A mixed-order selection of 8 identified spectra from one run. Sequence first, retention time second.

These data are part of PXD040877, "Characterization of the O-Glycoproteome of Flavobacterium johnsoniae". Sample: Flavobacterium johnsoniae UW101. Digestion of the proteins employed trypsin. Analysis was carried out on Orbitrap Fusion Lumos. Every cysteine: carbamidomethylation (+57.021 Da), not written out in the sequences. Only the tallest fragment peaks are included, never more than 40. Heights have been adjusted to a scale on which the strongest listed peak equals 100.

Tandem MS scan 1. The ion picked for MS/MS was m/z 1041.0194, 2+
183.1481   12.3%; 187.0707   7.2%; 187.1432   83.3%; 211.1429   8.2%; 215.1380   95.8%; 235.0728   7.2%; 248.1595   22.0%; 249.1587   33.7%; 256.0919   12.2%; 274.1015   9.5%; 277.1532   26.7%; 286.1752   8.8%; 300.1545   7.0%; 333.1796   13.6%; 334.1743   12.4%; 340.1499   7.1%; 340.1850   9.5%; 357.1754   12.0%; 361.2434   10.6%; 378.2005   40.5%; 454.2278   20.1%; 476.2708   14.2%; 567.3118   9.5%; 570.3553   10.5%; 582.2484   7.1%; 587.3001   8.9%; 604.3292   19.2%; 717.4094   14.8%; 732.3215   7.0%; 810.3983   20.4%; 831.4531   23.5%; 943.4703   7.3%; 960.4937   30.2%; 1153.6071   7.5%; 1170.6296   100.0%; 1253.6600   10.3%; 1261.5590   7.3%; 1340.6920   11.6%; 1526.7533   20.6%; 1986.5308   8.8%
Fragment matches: 183.1481 is int PI-CO; 187.0707 is int GE; 187.1432 is a2+; 211.1429 is int PI; 215.1380 is b2+; 235.0728 is int SM[Oxidation]; 248.1595 is y2+; 249.1587 is int IY-CO; 256.0919 is int GES-H2O; 274.1015 is int GES; 277.1532 is int IY; 300.1545 is int LGE; 334.1743 is int YLG; 340.1850 is int PIE; 357.1754 is int IEN; 361.2434 is y3+; 378.2005 is b3+; 454.2278 is int PIEN; 476.2708 is y4+; 567.3118 is int PIENL; 587.3001 is y5-NH3+; 604.3292 is y5+; 717.4094 is y6+; 831.4531 is y7+; 943.4703 is y8-NH3+; 960.4937 is y8+; 1153.6071 is y10-NH3+; 1170.6296 is y10+; 1253.6600 is y11-CH4SO+; 1340.6920 is y12-CH4SO+; 1526.7533 is y14-CH4SO+
Candidates:
* TIYLGESM[Oxidation]PIENLQDLTK, 99%
tR = 39.9 min

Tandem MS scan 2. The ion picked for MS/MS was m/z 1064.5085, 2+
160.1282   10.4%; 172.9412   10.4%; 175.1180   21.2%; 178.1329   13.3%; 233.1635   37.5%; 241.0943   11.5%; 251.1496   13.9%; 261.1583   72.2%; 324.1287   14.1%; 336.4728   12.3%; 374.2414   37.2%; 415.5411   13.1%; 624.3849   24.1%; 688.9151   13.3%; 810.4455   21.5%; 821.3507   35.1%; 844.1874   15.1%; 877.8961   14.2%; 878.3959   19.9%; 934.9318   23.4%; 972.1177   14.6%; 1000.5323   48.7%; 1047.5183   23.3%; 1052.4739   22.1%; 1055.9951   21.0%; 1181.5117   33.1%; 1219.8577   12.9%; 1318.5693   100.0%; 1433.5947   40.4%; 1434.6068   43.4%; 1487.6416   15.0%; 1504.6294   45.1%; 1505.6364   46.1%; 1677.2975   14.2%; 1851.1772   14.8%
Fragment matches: 175.1180 is y1+; 233.1635 is a2+; 251.1496 is int LH; 261.1583 is b2+; 324.1287 is int HAD; 374.2414 is b3+; 624.3849 is b5+; 810.4455 is b7+; 821.3507 is y14++; 877.8961 is y15++; 878.3959 is y15++ M+1; 1052.4739 is y9+; 1055.9951 is parent-NH3++; 1181.5117 is y10+; 1318.5693 is y11+; 1433.5947 is y12+; 1434.6068 is y12+ M+1; 1504.6294 is y13+; 1505.6364 is y13+ M+1
Candidates:
* LFILHADHEQNCSTSTVR, 99%
tR = 26.1 min

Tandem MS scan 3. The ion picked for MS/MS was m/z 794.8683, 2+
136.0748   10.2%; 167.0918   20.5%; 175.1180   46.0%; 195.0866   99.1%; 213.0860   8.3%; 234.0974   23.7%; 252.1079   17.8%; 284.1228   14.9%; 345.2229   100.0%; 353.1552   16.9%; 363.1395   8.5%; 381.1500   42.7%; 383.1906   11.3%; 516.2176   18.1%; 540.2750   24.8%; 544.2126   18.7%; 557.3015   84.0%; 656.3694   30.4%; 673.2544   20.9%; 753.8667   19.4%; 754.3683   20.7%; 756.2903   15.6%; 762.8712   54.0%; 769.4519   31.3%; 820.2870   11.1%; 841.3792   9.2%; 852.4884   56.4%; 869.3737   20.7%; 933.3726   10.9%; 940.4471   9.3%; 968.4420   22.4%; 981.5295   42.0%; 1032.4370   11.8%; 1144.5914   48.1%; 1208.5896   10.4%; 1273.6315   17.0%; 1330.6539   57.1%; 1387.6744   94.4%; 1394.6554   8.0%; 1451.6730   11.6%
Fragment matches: 136.0748 is imm(Y); 167.0918 is a2+; 175.1180 is y1+; 195.0866 is b2+; 213.0860 is int PD; 234.0974 is b3-H2O+; 252.1079 is b3+; 284.1228 is int PDA; 345.2229 is y3+; 353.1552 is a4+; 363.1395 is b4-H2O+; 381.1500 is b4+; 383.1906 is int VPDA; 516.2176 is a5+; 540.2750 is y5-NH3+; 544.2126 is b5+; 557.3015 is y5+; 656.3694 is y6+; 673.2544 is b6+; 756.2903 is b7-CH4SO+; 762.8712 is parent-CH4SO++; 769.4519 is y7+; 820.2870 is b7+; 852.4884 is y8-CH4SO+; 869.3737 is b8-CH4SO+; 933.3726 is b8+; 968.4420 is b9-CH4SO+; 981.5295 is y9-CH4SO+; 1032.4370 is b9+; 1144.5914 is y10-CH4SO+; 1208.5896 is y10+; 1273.6315 is y11-CH4SO+; 1330.6539 is y12-CH4SO+; 1387.6744 is y13-CH4SO+; 1394.6554 is y12+; 1451.6730 is y13+
Candidates:
* HGGEYEM[Oxidation]LVPDAVR, 99%
tR = 29.4 min

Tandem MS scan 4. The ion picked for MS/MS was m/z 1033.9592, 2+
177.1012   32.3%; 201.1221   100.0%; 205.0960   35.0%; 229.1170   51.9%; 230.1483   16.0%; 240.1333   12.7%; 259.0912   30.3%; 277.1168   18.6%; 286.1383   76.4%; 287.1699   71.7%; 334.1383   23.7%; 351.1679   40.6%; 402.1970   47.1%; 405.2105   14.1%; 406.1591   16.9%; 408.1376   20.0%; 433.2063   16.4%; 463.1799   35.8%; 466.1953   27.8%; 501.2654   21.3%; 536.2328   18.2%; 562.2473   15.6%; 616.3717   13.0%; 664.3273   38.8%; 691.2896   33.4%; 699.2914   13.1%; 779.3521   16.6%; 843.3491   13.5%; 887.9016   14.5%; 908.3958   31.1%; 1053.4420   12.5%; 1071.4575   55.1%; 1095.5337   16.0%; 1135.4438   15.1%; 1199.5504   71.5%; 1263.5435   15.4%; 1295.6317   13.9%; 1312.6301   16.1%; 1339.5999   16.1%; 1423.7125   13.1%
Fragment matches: 177.1012 is int GF-CO; 201.1221 is a2+; 205.0960 is int GF; 229.1170 is b2+; 230.1483 is y2-CH4SO+; 259.0912 is int EE; 277.1168 is y2-NH3+; 286.1383 is b3+; 287.1699 is y3-CH4SO+; 334.1383 is y3-NH3+; 351.1679 is y3+; 402.1970 is y4-CH4SO+; 405.2105 is a4+; 406.1591 is int FEE; 408.1376 is int YED; 433.2063 is b4+; 463.1799 is int GFEE; 466.1953 is y4+; 501.2654 is y5-CH4SO+; 536.2328 is int KYED; 562.2473 is b5+; 664.3273 is y6-CH4SO+; 691.2896 is b6+; 779.3521 is y7-CH4SO+; 843.3491 is y7+; 908.3958 is y8-CH4SO+; 1071.4575 is y9-CH4SO+; 1095.5337 is b9+; 1199.5504 is y10-CH4SO+; 1263.5435 is y10+; 1312.6301 is y11-CH4SO+; 1339.5999 is b11+
Candidates:
* DIGFEEIKYEDYVDGM[Oxidation]K, 99%
tR = 37.0 min

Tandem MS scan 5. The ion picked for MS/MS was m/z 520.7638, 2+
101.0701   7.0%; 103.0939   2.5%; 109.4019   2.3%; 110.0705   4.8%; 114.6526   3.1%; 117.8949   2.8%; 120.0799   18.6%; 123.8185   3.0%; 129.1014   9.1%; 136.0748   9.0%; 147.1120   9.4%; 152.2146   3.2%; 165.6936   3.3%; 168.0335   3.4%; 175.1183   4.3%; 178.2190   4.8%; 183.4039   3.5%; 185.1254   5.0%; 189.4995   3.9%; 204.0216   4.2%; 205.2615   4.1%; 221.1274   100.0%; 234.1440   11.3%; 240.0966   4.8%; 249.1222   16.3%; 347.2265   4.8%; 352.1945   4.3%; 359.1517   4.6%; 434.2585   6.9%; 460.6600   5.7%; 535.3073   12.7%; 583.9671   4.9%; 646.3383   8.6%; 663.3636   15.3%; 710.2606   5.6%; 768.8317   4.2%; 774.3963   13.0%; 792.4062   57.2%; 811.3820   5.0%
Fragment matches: 101.0701 is imm(Q); 120.0799 is imm(F); 129.1014 is y1-H2O+; 147.1120 is y1+; 221.1274 is a2+; 234.1440 is y2+; 249.1222 is b2+; 347.2265 is y3+; 359.1517 is int EQT; 434.2585 is y4+; 535.3073 is y5+; 646.3383 is y6-NH3+; 663.3636 is y6+; 774.3963 is y7-H2O+; 792.4062 is y7+
Candidates:
* TFEQTSLSK, 99%
tR = 23.6 min

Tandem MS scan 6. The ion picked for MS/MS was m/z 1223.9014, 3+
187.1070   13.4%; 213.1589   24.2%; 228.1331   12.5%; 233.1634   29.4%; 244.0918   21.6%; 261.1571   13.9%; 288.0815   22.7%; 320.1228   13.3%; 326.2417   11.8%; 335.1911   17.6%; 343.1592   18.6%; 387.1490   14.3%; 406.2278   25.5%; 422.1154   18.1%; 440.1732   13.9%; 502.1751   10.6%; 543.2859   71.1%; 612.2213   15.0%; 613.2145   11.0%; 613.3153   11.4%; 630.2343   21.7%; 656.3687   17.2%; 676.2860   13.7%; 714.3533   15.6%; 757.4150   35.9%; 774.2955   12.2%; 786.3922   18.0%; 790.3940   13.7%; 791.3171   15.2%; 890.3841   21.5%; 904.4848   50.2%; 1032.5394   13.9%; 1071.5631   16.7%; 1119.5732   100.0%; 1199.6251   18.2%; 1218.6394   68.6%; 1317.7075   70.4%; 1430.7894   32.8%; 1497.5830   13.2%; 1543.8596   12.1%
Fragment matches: 187.1070 is int SV; 213.1589 is int IV; 228.1331 is int VQ; 233.1634 is a2+; 244.0918 is int EN; 261.1571 is b2+; 288.0815 is int DGD; 320.1228 is int FGD; 326.2417 is int IIV; 335.1911 is y3+; 343.1592 is int VQD; 387.1490 is int DVDG; 406.2278 is y4+; 422.1154 is int M[Oxidation]NC; 543.2859 is y5+; 656.3687 is y6+; 676.2860 is b6+; 757.4150 is y7+; 774.2955 is b7-NH3+; 791.3171 is b7+; 890.3841 is b8+; 904.4848 is y8+; 1032.5394 is y9+; 1119.5732 is y10+; 1218.6394 is y11+; 1317.7075 is y12+; 1430.7894 is y13+; 1497.5830 is b13+; 1543.8596 is y14+
Candidates:
* IFGDENDVM[Oxidation]NCSVQDVDGDIIVVSQFTLHASTK, 99%
tR = 44.4 min

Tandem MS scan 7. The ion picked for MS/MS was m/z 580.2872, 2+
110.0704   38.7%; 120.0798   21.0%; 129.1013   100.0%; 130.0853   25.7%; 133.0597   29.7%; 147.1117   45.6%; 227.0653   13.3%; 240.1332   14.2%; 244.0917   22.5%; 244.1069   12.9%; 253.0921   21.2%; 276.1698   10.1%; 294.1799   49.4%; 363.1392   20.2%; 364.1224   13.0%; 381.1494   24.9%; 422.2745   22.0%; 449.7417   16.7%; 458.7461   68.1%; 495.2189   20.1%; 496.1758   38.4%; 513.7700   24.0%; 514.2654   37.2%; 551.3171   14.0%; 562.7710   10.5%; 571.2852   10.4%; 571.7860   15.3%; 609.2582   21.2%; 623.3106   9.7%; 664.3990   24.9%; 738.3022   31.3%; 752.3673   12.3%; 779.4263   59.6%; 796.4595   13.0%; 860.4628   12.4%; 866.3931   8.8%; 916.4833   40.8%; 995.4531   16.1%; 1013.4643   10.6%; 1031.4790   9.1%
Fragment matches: 110.0704 is imm(H); 120.0798 is imm(F); 129.1013 is y1-H2O+; 130.0853 is y1-NH3+; 147.1117 is y1+; 227.0653 is b2-NH3+; 244.0917 is b2+; 253.0921 is int HD; 276.1698 is y2-H2O+; 294.1799 is y2+; 363.1392 is b3-H2O+; 364.1224 is b3-NH3+; 381.1494 is b3+; 422.2745 is y3+; 449.7417 is y7-H2O++; 458.7461 is y7++; 495.2189 is int HDIE; 496.1758 is b4+; 513.7700 is y8-H2O++; 514.2654 is y8-NH3++; 551.3171 is y4+; 571.2852 is parent-H2O++; 609.2582 is b5+; 664.3990 is y5+; 738.3022 is b6+; 779.4263 is y6+; 866.3931 is b7+; 916.4833 is y7+; 995.4531 is b8-H2O+; 1013.4643 is b8+
Candidates:
* DQHDIEKFK, 99%
tR = 20.9 min

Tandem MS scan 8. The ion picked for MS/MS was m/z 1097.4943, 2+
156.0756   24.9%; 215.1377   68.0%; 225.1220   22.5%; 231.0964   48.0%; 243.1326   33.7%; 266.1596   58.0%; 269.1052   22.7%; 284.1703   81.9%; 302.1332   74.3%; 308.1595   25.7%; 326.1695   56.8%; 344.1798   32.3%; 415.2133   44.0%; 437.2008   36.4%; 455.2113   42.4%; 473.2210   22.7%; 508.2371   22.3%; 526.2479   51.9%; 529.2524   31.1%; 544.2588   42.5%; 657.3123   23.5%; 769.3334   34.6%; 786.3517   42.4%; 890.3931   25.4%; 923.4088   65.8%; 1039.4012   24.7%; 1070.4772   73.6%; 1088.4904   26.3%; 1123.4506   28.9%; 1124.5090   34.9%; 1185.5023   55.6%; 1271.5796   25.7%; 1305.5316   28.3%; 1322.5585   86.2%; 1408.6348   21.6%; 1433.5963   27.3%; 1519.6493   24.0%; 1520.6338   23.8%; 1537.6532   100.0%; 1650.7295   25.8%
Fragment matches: 215.1377 is a2+; 225.1220 is b2-H2O+; 231.0964 is int TE; 243.1326 is b2+; 266.1596 is y2-H2O+; 269.1052 is int MH; 284.1703 is y2+; 302.1332 is int TEA; 326.1695 is b3-H2O+; 344.1798 is b3+; 415.2133 is y3+; 455.2113 is b4-H2O+; 473.2210 is b4+; 526.2479 is b5-H2O+; 529.2524 is y4+; 544.2588 is b5+; 657.3123 is y5+; 769.3334 is y12++; 786.3517 is y6+; 890.3931 is b15++; 923.4088 is y7+; 1070.4772 is y8+; 1088.4904 is parent-H2O++; 1124.5090 is b10+; 1185.5023 is y9+; 1271.5796 is b11+; 1305.5316 is y10-NH3+; 1322.5585 is y10+; 1408.6348 is b12+; 1433.5963 is y11-NH3+; 1519.6493 is y12-H2O+; 1520.6338 is y12-NH3+; 1537.6532 is y12+; 1650.7295 is y13+
Candidates:
* ELTEALSQHDFHEQNMHK, 99%
tR = 24.8 min